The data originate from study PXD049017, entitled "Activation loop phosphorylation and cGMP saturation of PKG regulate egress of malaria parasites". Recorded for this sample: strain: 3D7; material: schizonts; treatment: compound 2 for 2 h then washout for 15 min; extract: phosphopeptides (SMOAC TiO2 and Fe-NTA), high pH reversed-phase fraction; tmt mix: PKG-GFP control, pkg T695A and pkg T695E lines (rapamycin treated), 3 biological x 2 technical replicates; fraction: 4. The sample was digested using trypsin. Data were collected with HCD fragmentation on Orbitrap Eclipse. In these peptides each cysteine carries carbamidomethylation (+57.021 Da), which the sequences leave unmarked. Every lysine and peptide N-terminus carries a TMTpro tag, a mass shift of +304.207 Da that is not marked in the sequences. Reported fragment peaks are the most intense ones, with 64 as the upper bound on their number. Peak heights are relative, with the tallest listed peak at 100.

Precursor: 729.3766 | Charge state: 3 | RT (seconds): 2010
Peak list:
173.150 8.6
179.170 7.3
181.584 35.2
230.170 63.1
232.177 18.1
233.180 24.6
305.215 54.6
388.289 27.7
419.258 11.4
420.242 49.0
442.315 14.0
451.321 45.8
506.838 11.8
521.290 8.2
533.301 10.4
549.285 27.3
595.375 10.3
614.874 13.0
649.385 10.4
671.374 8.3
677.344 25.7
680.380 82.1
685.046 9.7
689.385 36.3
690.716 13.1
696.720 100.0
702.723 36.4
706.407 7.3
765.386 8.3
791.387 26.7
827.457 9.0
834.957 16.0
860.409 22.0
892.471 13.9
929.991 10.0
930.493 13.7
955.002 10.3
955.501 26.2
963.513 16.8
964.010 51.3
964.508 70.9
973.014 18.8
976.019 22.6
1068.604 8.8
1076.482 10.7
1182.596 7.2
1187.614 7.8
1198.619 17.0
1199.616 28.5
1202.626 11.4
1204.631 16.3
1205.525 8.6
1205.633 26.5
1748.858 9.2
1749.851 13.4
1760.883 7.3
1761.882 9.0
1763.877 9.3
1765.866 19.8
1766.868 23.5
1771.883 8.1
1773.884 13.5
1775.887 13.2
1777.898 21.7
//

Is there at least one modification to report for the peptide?
Yes. On the peptide: phosphorylation on S5.

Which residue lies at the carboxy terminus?
That is lysine (K).

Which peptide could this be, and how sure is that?
1. DEQNS(ph)SEEKK | 0.95

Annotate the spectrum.
451.321: y1, 442.315: y2++, 506.838: y3++, 614.874: y5++, 420.242: b1, 549.285: b2, 677.344: b3, 791.387: b4, 649.385: y6-H3PO4++, 706.407: y7-H3PO4++, 1749.851: y9-NH3, 834.957: y9-H3PO4++, 860.409: b5-H3PO4, 1076.482: b7-H3PO4, 1205.525: b8-H3PO4, 521.290: a2, 696.720: precursor-H3PO4+++, 305.215: tag ion

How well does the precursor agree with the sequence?
That is an error of -0.3 ppm, since the calculated m/z is 729.3768.

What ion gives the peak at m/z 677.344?
Peak at m/z 677.344, assigned b3: the first 3 residues (DEQ), charge 1+.